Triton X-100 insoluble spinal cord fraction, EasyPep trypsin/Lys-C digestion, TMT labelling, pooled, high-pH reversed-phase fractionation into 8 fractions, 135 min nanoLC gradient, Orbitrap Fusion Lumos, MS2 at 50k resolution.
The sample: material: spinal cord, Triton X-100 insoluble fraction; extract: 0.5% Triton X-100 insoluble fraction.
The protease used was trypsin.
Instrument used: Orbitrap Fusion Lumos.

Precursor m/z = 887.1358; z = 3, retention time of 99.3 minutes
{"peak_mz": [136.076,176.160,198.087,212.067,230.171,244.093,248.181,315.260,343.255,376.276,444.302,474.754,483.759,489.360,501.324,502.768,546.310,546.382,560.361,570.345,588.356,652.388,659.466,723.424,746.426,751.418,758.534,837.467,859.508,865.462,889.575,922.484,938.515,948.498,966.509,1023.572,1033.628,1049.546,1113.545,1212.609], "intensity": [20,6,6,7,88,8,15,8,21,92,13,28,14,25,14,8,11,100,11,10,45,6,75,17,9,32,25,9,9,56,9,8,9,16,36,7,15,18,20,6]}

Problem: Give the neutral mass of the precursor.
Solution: Evaluating 3 × (m/z − 1.00728) gives 2658.386 Da.

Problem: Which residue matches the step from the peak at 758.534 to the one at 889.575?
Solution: The two peaks differ by 131.041; this matches methionine (M), residue mass 131.040.

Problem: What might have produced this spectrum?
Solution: (tmt)-LTGSYNTM(ox)VGNNEGSMVLGLK(tmt)
Match confidence: 0.99

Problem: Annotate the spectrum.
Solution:
376.276: y_1
489.360: y_2
546.382: y_3
659.466: y_4
758.534: y_5
889.575: y_6
1033.628: y_8
343.255: b_1
444.302: b_2
501.324: b_3
588.356: b_4
751.418: b_5
865.462: b_6
966.509: b_7
1113.545: b_8
1212.609: b_9
570.345: b_4-H2O
948.498: b_7-H2O
1049.546: b_8-CH4SO
315.260: a_1
560.361: a_4
723.424: a_5
837.467: a_6
938.515: a_7
244.093: internal NE
136.076: Y immonium
230.171: intact tag
Probably mixed in: (tmt)-TSQVTLYVFEK(tmt), 2+, precursor 887.02. Ions: b_3 546.310, y_3 652.388, b_5 746.426, b_6 859.508